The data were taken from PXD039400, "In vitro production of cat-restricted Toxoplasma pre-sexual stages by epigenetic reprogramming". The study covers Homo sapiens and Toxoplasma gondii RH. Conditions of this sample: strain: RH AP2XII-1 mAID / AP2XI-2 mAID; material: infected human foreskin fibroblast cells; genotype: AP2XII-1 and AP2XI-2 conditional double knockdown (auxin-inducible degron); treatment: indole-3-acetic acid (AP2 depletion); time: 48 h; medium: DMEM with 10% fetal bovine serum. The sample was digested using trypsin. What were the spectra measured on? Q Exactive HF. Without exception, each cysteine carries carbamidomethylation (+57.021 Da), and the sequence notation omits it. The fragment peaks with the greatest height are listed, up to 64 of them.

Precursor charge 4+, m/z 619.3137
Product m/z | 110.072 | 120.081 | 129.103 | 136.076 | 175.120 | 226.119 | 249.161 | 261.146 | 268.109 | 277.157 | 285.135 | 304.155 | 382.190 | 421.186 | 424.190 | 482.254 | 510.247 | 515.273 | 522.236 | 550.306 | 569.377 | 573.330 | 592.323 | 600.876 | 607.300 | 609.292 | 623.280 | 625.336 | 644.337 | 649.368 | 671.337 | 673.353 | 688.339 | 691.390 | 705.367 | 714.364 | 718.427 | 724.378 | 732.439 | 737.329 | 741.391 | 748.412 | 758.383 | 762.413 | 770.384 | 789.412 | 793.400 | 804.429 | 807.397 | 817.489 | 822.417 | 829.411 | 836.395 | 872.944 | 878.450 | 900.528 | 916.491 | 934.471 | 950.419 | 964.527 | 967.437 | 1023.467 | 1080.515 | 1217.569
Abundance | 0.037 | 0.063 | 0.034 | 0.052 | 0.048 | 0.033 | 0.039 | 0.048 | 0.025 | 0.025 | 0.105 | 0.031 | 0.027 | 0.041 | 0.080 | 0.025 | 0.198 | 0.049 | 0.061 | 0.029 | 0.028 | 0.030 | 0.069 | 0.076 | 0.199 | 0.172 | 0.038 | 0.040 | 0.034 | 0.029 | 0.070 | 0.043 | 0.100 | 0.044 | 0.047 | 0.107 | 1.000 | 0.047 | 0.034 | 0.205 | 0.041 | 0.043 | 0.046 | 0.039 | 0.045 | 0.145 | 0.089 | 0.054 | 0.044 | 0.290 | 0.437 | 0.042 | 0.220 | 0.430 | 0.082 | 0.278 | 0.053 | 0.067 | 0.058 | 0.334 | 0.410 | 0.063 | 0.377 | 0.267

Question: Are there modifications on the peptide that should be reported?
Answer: No, there is none to report.

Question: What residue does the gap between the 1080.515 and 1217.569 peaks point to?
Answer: Peak-to-peak difference 137.054; matches histidine (H), residue mass 137.059.

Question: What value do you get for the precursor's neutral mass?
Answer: Taking the proton mass 1.00728 off the m/z and then multiplying by 4 gives 2473.226 Da.

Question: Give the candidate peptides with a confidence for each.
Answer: FHPQPPLTEPIHLMVNTTMDR [99%]

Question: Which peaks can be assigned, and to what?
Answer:
mz,ion
110.072,immonium H
120.081,immonium F
175.120,y1
285.135,b2
304.155,b5++
382.190,b3
421.186,y3
482.254,a4
510.247,b4
522.236,y4
607.300,b5
609.292,y10++
623.280,y5
705.367,y12-H2O++
714.364,y12++
737.329,y6
829.411,y14++
836.395,y7
934.471,y16++
950.419,y8-NH3
967.437,y8
1080.515,y9
1217.569,y10

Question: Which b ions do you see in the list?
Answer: b2, b3, b4 and b5.

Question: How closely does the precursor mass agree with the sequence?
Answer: m/z calculated: 619.3134. Resulting error: +0.4 ppm.

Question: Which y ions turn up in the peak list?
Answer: y1, y3, y4, y5, y6, y7, y8, y9, y10, y12, y14 and y16.

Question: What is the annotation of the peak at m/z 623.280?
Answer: m/z 623.280 is y5: the last 5 residues (TTMDR), charge 1+.